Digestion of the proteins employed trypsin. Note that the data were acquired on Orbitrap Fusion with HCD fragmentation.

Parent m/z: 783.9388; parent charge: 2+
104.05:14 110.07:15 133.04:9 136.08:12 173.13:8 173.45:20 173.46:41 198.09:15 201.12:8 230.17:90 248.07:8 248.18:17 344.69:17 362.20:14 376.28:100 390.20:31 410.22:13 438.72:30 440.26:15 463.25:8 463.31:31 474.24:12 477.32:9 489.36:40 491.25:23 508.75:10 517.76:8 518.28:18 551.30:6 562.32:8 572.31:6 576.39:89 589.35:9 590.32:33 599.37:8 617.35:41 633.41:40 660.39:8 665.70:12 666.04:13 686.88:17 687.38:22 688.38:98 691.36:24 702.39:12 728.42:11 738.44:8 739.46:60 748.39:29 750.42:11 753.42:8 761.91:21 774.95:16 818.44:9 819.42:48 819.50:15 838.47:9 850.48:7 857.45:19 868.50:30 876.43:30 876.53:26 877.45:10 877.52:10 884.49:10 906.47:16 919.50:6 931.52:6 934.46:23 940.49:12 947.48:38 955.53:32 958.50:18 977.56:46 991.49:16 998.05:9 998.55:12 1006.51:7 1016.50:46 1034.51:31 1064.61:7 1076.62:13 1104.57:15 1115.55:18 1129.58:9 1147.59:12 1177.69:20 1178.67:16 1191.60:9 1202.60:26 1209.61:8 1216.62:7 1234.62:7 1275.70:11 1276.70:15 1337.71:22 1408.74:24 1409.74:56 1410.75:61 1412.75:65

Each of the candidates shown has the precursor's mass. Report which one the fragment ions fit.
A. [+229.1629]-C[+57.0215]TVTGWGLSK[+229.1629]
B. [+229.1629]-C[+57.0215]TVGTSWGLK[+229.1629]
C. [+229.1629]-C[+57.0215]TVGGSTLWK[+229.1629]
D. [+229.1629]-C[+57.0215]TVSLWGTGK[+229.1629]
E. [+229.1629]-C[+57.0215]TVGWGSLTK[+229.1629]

Answer A: [+229.1629]-C[+57.0215]TVTGWGLSK[+229.1629].

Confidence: secure
Ions assigned: {"376.28": "y1", "230.17": "tag ion", "576.39": "y3", "977.56": "y7", "633.41": "y4", "590.32": "b3", "390.20": "b1", "463.31": "y2", "748.39": "b5", "691.36": "b4", "491.25": "b2", "934.46": "b6", "1177.69": "y9", "991.49": "b7", "906.47": "a6", "819.50": "y5", "1104.57": "b8", "362.20": "a1", "1076.62": "y8", "1191.60": "b9", "133.04": "immonium C(cam)", "562.32": "a3", "463.25": "a2", "572.31": "b3-H2O"}